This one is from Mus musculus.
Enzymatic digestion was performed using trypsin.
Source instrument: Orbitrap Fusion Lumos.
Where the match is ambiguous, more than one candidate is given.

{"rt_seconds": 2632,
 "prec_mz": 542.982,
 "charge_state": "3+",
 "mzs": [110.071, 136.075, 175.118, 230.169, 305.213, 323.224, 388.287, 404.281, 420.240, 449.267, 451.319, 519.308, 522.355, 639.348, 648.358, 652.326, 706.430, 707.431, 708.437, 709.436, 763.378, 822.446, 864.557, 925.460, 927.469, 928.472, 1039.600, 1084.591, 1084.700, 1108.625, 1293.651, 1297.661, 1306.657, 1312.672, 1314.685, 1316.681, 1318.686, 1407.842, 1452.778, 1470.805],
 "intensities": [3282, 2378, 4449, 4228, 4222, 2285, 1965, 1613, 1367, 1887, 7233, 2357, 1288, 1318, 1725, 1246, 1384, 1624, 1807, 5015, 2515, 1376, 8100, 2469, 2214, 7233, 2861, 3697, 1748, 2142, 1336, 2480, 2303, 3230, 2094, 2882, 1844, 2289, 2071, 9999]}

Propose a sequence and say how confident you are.
(tmtpro)-VDEN(deam)GK(tmtpro)ISR (99%)

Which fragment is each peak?
175.12 → y1
864.56 → y5
1108.63 → y7
404.28 → b1
519.31 → b2
763.38 → b4
305.21 → intact tag

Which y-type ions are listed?
y1, y5 and y7.

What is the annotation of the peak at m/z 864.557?
Identity of m/z 864.557: y5 - the last 5 residues (GKISR), charge 1+.

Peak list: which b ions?
b1, b2 and b4.